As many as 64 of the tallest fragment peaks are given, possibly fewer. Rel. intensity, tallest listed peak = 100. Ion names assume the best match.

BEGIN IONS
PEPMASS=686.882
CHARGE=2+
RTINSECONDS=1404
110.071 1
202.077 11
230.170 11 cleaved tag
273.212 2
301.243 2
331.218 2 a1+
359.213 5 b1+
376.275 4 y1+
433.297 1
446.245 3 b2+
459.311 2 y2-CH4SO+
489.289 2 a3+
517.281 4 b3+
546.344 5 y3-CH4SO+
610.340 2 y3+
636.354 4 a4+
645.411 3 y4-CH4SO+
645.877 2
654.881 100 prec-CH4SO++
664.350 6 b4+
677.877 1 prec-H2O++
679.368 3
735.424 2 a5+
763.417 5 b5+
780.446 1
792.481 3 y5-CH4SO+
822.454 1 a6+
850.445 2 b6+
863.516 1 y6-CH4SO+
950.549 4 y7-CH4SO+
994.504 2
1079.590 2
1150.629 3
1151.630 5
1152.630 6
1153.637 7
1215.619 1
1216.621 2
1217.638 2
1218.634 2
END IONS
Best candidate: [TMT6plex]-ESAFVSM[Oxidation]K[TMT6plex]
Conf.: very high, 99%
Mods: a TMT 6/10/11-plex tag on the N-terminus, oxidation on M7 and a TMT 6/10/11-plex tag on K8; Chemical formula: C55[13C]8H103N11[15N]2O18S; Theoretical neutral mass: 1371.7474 Da; Matched intensity: 76%; Backbone bonds with an ion: 7 of 7; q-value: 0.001; Neutral mass: 1371.749 Da; Stretches of unproven order: none

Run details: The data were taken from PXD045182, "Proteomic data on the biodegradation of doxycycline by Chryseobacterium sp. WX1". organism=Chryseobacterium sp. P567. enzyme=trypsin. Note that the data were acquired on Orbitrap Exploris 480 with HCD fragmentation.